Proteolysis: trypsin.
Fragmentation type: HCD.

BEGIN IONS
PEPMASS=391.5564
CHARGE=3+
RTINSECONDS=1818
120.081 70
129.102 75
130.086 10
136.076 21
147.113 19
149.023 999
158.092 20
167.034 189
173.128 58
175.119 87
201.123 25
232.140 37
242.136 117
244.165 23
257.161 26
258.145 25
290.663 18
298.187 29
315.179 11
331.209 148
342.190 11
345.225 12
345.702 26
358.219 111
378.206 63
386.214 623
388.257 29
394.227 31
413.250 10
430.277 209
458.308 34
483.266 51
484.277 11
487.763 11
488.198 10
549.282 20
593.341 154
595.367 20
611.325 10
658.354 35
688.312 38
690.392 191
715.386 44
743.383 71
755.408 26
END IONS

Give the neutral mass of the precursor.
Mass (neutral) 1171.647 Da, computed as (m/z − 1.00728) × 3.

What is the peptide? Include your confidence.
RGTAPPYVGVR
ID confidence: high, 99%
Other candidates: none in contention

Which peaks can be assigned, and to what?
136.076 (Y immonium); 158.092 (b3²⁺); 175.119 (y1); 242.136 (b5²⁺); 257.161 (y2-NH3); 290.663 (b6²⁺); 315.179 (b3); 331.209 (y3); 345.702 (y6²⁺); 358.219 (a4); 386.214 (b4); 394.227 (y7²⁺); 413.250 (y4-NH3); 430.277 (y4); 483.266 (b5); 593.341 (y5); 690.392 (y6); 715.386 (a7); 743.383 (b7)

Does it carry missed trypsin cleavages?
1 missed: after R1.